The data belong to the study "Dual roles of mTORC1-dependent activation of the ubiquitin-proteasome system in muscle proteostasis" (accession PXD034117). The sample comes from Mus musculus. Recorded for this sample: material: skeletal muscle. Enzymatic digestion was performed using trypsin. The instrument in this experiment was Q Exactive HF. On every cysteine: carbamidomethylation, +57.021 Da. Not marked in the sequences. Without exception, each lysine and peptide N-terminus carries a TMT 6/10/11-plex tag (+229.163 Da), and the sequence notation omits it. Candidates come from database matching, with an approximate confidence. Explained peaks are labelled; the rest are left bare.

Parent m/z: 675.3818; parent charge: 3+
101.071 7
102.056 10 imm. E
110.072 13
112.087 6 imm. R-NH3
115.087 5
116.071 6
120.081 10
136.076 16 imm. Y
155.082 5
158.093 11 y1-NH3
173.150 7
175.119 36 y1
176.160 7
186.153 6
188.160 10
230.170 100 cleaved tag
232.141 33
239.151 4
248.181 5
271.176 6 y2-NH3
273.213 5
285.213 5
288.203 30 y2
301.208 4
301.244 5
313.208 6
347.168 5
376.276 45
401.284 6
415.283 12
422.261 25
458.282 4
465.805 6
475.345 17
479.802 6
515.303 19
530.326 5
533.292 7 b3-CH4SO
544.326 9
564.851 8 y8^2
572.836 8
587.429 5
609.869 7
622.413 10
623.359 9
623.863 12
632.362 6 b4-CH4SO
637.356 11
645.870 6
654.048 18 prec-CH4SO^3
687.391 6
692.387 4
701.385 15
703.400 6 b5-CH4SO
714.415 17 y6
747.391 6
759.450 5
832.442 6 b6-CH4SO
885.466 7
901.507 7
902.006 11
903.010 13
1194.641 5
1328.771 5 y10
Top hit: M[Oxidation]YGVAEGKPLSELR, strong, 90%
PTMs: oxidation on M1 | Molecular formula: C84[13C]8H152N20[15N]2O26S | Bonds covered: 5 of 13 | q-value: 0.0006 | Protein match: Fructose-2,6-bisphosphatase TIGAR (Tigar, Q8BZA9) | Observed mass: 2023.124 Da | Order not shown by the fragments: M1-V4, A5-E6, G7-K8, P9-E12